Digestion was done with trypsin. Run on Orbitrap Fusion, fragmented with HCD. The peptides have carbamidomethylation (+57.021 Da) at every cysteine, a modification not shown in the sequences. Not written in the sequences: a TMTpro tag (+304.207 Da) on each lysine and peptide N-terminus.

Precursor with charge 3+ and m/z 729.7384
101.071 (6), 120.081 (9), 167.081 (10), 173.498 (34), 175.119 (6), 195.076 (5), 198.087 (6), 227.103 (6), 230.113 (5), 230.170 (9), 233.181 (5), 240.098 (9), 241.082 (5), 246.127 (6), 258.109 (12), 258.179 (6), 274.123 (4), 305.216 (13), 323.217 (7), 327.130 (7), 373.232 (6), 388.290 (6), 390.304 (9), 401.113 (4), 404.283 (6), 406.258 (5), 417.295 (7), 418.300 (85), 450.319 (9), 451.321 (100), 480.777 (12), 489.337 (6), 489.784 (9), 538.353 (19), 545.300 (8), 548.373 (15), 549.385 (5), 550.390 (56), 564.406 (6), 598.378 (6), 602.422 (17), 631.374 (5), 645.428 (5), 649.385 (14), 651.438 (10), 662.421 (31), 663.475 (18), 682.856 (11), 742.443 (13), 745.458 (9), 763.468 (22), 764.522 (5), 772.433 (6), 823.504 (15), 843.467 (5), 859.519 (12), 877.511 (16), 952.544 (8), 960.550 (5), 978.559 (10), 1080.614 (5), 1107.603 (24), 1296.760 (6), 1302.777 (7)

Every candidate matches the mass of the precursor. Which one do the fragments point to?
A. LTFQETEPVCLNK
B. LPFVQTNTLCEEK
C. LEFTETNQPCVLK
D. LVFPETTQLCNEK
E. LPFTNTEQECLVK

Answer: E, LPFTNTEQECLVK.

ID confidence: 99%
Ion assignments: immonium Q = 101.071, immonium F = 120.081, internal-EQ-CO = 230.113, internal-EQ-H2O = 240.098, internal-CL-CO = 246.127, internal-EQ = 258.109, internal-CL = 274.123, tag ion = 305.216, a1 = 390.304, b1 = 418.300, y1 = 451.321, y2 = 550.390, b3 = 662.421, y3 = 663.475, b4-H2O = 745.458, b4 = 763.468, y4 = 823.504, b5 = 877.511, y5 = 952.544, b6-H2O = 960.550, b6 = 978.559, y6 = 1080.614, b7 = 1107.603